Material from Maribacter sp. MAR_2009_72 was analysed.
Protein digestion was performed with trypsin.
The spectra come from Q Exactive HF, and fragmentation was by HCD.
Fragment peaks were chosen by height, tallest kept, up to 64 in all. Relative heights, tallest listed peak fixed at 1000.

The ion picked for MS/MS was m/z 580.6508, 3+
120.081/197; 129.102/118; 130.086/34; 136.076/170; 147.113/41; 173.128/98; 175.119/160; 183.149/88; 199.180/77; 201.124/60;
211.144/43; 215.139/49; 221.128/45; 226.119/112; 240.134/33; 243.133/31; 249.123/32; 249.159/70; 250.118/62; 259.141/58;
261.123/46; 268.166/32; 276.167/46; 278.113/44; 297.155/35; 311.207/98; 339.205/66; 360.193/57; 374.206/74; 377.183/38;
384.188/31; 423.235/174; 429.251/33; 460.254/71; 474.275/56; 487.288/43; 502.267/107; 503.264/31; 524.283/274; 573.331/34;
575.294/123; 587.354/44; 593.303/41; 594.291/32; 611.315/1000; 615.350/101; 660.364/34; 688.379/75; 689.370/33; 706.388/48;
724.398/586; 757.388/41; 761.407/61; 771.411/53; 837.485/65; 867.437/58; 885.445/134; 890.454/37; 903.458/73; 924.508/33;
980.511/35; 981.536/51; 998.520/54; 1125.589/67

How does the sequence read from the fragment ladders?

Precursor (3+) at m/z 580.6508: neutral mass 1738.931 Da.

y fragments, read from the C-terminus, starting with one water and one proton (19.018):
y1 175.119: +156.101 = R
y2 276.167: +101.048 = T
y3 423.235: +147.068 = F
y4 524.283: +101.048 = T
y5 611.315: +87.032 = S
y6 724.398: +113.083 = L/I
y7 837.485: +113.087 = L/I
y8 924.508: +87.023 = S
y9 981.536: +57.028 = G
y11 1125.589: +144.053 = a gap consistent with G + S
Step from the last y ion to MH+: 614.35 = a gap that this step does not resolve

b series from the N-terminal end, starting value H+ (1.007):
b? 226.119: +225.112 = a gap consistent with P + Q
b? 339.205: +113.086 = L/I
b? 502.267: +163.062 = Y
b? 615.350: +113.083 = L/I
b? 903.458: +288.108 = a gap that this step does not resolve

Putting the steps together: {225.112}LYL{144.053}GSLLSTFTR. This is not a full sequence. L is written for L/I.

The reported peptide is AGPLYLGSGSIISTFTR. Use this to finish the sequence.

225.112: AGP, 225.111 by calculation
144.053: GS, 144.053 by calculation
Its calculated mass is 1738.925 Da, and the precursor gives 1738.931.

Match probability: 99%
Annotation: 611.315 = y5, 724.398 = y6, 524.283 = y4, 120.081 = Imm-F, 423.235 = y3, 136.076 = Imm-Y, 175.119 = y1, 885.445 = b10-18, 226.119 = b3, 502.267 = b5, 615.350 = b6, 311.207 = a4, 173.128 = int(SI-28), 183.149 = int(PL-28), 374.206 = int(PLY), 903.458 = b10, 1125.589 = y11, 339.205 = b4, 837.485 = y7, 201.124 = int(SI), 259.141 = y2-17, 474.275 = a5, 981.536 = y9, 706.388 = y6-18, 276.167 = y2, 221.128 = int(TF-28), 587.354 = a6, 211.144 = int(PL), 487.288 = int(PLYL), 593.303 = y5-18, 297.155 = y5-18^2+, 924.508 = y8, 594.291 = y5-17, 249.123 = int(TF), 268.166 = int(GPL)
Further peaks fit a co-eluting peptide: NYVPYVLETSIGLDR (3+, m/z 580.31): 278.113 = b2, 377.183 = b3, 460.254 = y4, 660.364 = y6, 890.454 = y8